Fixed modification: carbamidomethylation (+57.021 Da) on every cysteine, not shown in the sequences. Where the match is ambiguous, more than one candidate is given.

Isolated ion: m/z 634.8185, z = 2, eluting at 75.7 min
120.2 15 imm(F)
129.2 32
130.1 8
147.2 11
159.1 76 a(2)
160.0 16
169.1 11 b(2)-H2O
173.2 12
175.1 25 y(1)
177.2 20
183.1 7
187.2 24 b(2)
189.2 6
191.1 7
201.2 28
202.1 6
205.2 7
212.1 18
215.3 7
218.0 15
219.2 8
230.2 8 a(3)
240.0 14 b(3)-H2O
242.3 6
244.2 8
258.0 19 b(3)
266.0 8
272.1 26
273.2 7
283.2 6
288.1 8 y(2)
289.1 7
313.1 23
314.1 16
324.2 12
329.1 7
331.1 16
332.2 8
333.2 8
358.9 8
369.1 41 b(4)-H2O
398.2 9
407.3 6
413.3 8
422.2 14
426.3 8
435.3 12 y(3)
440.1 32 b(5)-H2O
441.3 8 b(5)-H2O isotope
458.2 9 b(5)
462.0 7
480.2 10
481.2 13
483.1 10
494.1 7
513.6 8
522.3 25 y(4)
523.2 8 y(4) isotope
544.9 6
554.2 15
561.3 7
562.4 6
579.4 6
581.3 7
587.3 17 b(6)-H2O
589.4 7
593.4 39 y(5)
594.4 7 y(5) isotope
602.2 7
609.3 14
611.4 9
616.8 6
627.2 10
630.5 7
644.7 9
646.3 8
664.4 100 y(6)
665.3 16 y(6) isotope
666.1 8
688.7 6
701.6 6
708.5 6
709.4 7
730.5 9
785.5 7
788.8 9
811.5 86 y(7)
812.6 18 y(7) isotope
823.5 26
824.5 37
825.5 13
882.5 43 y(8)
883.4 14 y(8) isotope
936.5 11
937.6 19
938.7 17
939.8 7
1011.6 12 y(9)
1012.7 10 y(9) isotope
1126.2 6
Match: EGAEAFAASFLR - 0.99
PTMs: none | Theoretical neutral mass: 1267.6197 Da | Mass error: +2.2 ppm | Intensity explained: 47% | Backbone bonds with an ion: 10 of 11 | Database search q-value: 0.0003 | Neutral mass: 1267.622 Da | Order not fixed by the main ion series: E1-G2

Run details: The specimen is from Methylorubrum extorquens PA1. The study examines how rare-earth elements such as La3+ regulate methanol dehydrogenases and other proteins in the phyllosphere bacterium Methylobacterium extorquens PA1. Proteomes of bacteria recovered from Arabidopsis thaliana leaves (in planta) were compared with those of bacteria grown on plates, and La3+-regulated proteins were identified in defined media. Recorded for this sample: strain: PA1; material: bacterial cells. enzyme=trypsin. Mass spectrometer Orbitrap Fusion, fragmentation HCD. Expect fragment mass errors of up to 0.5 m/z.